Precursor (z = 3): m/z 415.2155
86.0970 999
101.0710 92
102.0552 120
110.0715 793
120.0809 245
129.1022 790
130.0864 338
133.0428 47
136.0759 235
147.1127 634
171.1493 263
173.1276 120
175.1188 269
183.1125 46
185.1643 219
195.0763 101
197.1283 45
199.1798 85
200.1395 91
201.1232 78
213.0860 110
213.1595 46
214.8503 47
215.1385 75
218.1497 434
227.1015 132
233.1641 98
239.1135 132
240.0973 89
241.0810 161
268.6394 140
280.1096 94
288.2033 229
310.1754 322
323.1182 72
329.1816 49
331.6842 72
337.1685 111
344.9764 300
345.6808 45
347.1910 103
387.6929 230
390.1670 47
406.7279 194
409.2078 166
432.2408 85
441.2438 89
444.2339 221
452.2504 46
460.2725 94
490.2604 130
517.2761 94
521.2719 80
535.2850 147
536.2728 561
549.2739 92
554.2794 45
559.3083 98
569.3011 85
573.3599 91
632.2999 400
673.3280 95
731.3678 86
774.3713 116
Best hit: QEVLTHPEYK [0.99]
PTMs: none; Molecular formula: C56H86N14O18; Monoisotopic mass: 1242.6245 Da; Error: +0.2 ppm; Matched intensity: 60%; Bond coverage: 6 of 9; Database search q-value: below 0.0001; Protein: Glutamate--cysteine ligase (100121797, A0A7M7G6R7); Protein positions: 570-579; Organism: Nasonia vitripennis; Observed mass: 1242.625 Da; Order taken from the database: Q1-V3, P7-E8
Fragment assignments:
86.0970 999 Imm-L/I
101.0710 92 a1
102.0552 120 Imm-E
110.0715 793 Imm-H
120.0809 245 unassigned
129.1022 790 y1-H2O
130.0864 338 y1-NH3
133.0428 47 unassigned
136.0759 235 Imm-Y
147.1127 634 y1
171.1493 263 unassigned
173.1276 120 unassigned
175.1188 269 unassigned
183.1125 46 unassigned
185.1643 219 internal VL-CO
195.0763 101 unassigned
197.1283 45 internal LT-H2O
199.1798 85 unassigned
200.1395 91 unassigned
201.1232 78 unassigned
213.0860 110 unassigned
213.1595 46 internal VL
214.8503 47 unassigned
215.1385 75 internal LT
218.1497 434 unassigned
227.1015 132 internal PE
233.1641 98 unassigned
239.1135 132 internal TH
240.0973 89 b2-H2O
241.0810 161 b2-NH3
268.6394 140 y4++
280.1096 94 unassigned
288.2033 229 unassigned
310.1754 322 y2
323.1182 72 unassigned
329.1816 49 a3
331.6842 72 unassigned
337.1685 111 y5++
344.9764 300 unassigned
345.6808 45 b6-H2O++
347.1910 103 unassigned
387.6929 230 y6++
390.1670 47 internal PEY
406.7279 194 unassigned
409.2078 166 p-H2O+++
432.2408 85 unassigned
441.2438 89 unassigned
444.2339 221 y7++
452.2504 46 b4-H2O
460.2725 94 unassigned
490.2604 130 unassigned
517.2761 94 unassigned
521.2719 80 unassigned
535.2850 147 unassigned
536.2728 561 y4
549.2739 92 unassigned
554.2794 45 b5-NH3
559.3083 98 unassigned
569.3011 85 unassigned
573.3599 91 unassigned
632.2999 400 unassigned
673.3280 95 y5
731.3678 86 unassigned
774.3713 116 y6

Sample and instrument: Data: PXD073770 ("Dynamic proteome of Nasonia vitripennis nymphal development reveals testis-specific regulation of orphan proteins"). Taxonomy: Nasonia vitripennis. The protein sample was treated with trypsin for digestion. The instrument used was Q Exactive HF.